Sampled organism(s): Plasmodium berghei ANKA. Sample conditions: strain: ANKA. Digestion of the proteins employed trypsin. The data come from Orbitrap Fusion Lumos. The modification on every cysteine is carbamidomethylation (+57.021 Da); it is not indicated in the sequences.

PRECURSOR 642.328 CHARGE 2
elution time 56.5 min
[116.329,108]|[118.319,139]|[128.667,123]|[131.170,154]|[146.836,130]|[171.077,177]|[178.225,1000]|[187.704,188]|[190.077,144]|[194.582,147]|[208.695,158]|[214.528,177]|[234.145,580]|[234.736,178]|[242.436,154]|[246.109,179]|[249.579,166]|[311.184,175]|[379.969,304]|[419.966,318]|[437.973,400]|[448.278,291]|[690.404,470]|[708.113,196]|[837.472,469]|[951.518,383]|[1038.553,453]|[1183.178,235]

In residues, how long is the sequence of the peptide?
Peptide length = 12 residues.

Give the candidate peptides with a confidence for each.
SGTSNFLETISK (confidence 99%)

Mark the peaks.
y2	234.145
b3	246.109
y4	448.278
y6	690.404
y7	837.472
y8	951.518
y9	1038.553

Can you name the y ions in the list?
y2, y4, y6, y7, y8 and y9.